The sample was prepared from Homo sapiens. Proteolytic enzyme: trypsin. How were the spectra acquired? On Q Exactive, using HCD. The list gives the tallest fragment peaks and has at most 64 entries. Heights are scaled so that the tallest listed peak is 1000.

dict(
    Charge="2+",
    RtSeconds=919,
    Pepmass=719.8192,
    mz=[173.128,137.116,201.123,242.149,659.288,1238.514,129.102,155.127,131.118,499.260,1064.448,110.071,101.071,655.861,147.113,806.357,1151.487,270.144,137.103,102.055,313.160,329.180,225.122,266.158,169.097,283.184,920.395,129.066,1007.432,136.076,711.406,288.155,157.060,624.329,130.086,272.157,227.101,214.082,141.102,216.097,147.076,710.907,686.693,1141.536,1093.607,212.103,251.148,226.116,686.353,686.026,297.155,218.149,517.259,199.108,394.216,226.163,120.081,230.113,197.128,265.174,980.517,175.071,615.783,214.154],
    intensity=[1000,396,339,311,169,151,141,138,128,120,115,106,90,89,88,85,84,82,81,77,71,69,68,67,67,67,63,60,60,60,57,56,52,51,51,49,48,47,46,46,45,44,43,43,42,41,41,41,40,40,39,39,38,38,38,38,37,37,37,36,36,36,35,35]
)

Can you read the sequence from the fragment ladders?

In neutral form, the 2+ precursor at m/z 719.8192 has a mass of 1437.624 Da.

The y series is read from the C-terminus and starts from water plus a proton (19.018):
y1 155.127: +136.109 = K(+8.01)
y2 283.184: +128.057 = Q
y4 499.260: +216.076 = possibly D + T, or E + S (order not shown)
y5 659.288: +160.028 = C(+57.02)
y6 806.357: +147.069 = F
y7 920.395: +114.038 = N
y8 1007.432: +87.037 = S
y9 1064.448: +57.016 = G
y10 1151.487: +87.039 = S
y11 1238.514: +87.027 = S
Last y ion to MH+: 200.12 = possibly L/I + S, or T + V (order not shown)

For the b series, read from the N-terminus and start from a proton (1.007):
b2 201.123: +200.116 = possibly L/I + S, or T + V (order not shown)
b3 288.155: +87.032 = S

What the steps support is [200.116 Da]SSGSNFC[+57.0215][216.076 Da]QK[+8.0142]; they leave the rest open.

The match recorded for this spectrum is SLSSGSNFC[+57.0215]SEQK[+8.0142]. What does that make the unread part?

The gap of 200.116 is SL, calculated 200.116.
The gap of 216.076 is SE, calculated 216.075.
The whole peptide comes to 1437.629 Da, against 1437.624 measured.

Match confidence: 0.99
Peak assignments: Q immonium = 101.07; E immonium = 102.06; F immonium = 120.08; y(1)-H2O = 137.12; int SS-CO = 147.08; y(1) = 155.13; int SS-H2O = 157.06; a(2) = 173.13; int SS = 175.07; b(2) = 201.12; y(2)-H2O = 265.17; y(2)-NH3 = 266.16; b(3)-H2O = 270.14; y(2) = 283.18; b(3) = 288.16; y(3)-H2O = 394.22; y(4) = 499.26; y(5) = 659.29; y(6) = 806.36; y(7) = 920.40; y(8) = 1007.43; y(9) = 1064.45; y(10) = 1151.49; y(11) = 1238.51